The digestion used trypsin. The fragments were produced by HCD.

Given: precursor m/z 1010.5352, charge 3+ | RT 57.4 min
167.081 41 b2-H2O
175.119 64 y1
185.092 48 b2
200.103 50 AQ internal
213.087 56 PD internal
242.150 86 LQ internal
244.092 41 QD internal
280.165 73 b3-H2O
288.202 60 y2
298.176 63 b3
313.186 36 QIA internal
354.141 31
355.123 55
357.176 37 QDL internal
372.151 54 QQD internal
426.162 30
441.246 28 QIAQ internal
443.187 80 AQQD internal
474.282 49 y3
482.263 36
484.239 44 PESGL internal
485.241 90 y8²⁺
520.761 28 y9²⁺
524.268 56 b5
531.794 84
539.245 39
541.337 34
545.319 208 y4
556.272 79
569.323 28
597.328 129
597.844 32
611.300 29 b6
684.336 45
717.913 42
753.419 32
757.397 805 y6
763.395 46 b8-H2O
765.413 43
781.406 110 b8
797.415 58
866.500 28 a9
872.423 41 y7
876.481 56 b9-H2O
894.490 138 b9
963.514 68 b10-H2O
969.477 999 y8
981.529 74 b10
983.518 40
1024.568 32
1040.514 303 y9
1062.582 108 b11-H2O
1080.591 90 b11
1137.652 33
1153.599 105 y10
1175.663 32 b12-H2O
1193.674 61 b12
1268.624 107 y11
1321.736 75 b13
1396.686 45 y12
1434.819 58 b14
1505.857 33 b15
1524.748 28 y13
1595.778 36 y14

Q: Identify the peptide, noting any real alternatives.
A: PSLPESGLLSVLQIAQQDLAPDPDAWLR
Estimated confidence: 99%
Alternatives: n/a

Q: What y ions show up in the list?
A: y1, y2, y3, y4, y6, y7, y8, y9, y10, y11, y12, y13 and y14.

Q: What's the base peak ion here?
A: It is y8 at m/z 969.477: the last 8 residues (PDPDAWLR), charge 1+.